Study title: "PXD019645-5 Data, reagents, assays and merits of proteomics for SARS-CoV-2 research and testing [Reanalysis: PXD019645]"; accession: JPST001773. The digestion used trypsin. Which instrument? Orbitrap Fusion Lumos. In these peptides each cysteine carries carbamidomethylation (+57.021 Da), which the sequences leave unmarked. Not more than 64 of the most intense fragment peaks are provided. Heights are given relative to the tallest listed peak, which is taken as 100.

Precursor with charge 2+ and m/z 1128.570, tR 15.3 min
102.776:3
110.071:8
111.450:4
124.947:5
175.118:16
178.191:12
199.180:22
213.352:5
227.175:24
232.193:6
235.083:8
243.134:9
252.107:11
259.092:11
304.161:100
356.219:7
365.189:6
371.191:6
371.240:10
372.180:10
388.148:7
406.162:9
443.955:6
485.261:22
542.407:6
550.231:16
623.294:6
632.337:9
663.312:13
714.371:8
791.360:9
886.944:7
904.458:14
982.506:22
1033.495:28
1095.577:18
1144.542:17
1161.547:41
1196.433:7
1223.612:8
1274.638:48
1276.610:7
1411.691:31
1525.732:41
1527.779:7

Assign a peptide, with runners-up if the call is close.
LLEEFVNHIQELQIMDER
Confidence: high, 99%
Alternatives: n/a

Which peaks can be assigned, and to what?
304.16 [y_2], 1274.64 [y_10], 1525.73 [y_12], 1161.55 [y_9], 1411.69 [y_11], 1033.50 [y_8], 227.18 [b_2], 199.18 [a_2], 982.51 [b_8], 485.26 [b_4], 1095.58 [b_9], 1144.54 [y_9-17], 550.23 [y_4], 175.12 [y_1], 904.46 [y_7], 663.31 [y_5], 252.11 [internal-NH], 259.09 [internal-EE], 406.16 [internal-EEF], 791.36 [y_6], 243.13 [internal-LE], 632.34 [b_5], 110.07 [imm. H], 388.15 [internal-EEF-18], 356.22 [b_3], 371.19 [internal-IQE]

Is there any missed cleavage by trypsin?
Count: 0.

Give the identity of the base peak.
m/z 304.161 is assigned as y_2, that is, the last 2 residues (ER), charge 1+.

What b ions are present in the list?
b2, b3, b4, b5, b8 and b9.